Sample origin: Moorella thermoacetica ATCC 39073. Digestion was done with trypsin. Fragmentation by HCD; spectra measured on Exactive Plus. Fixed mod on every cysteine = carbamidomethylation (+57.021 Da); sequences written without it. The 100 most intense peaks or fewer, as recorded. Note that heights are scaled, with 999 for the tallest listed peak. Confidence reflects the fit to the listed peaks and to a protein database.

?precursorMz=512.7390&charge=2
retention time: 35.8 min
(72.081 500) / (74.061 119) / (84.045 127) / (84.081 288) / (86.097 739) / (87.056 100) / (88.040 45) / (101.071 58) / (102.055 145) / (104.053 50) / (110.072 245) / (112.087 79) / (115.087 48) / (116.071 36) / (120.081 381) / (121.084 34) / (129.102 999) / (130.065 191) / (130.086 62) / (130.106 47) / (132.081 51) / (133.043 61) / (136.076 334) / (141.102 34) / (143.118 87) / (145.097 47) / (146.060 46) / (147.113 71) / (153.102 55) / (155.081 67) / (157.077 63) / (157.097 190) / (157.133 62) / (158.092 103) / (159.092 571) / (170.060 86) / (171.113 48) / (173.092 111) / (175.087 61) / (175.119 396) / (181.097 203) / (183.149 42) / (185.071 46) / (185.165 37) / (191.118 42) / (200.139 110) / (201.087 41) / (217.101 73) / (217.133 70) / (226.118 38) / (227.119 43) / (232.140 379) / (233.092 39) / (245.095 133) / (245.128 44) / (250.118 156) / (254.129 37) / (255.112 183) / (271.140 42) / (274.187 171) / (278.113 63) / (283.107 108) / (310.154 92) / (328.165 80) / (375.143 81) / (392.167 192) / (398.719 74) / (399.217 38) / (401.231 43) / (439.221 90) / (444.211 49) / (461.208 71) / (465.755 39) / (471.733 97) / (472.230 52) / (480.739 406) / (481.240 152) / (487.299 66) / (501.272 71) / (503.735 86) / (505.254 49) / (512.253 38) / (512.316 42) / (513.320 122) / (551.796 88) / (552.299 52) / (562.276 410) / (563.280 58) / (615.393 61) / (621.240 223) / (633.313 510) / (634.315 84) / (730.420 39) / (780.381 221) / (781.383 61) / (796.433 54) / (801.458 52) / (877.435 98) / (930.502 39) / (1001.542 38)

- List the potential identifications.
  M[+15.9949]PFAGICGR [confident]

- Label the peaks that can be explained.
  86.10 -> L/I immonium; 104.05 -> M immonium; 112.09 -> R-NH3 immonium; 120.08 -> F immonium; 121.08 -> F immonium+i; 133.04 -> C(cam) immonium; 158.09 -> y1-NH3; 175.12 -> y1; 181.10 -> b2-CH4SO; 217.10 -> a2; 232.14 -> y2; 245.10 -> b2; 328.17 -> b3-CH4SO; 375.14 -> y3-NH3; 392.17 -> b3; 439.22 -> y8^2; 480.74 -> precursor-CH4SO^2; 481.24 -> precursor-CH4SO^2+i; 503.74 -> precursor-H2O^2; 505.25 -> y4; 562.28 -> y5; 563.28 -> y5+i; 780.38 -> y7; 781.38 -> y7+i; 877.44 -> y8

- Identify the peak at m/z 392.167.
  Peak m/z 392.167 -> b3: the first 3 residues (MPF), charge 1+.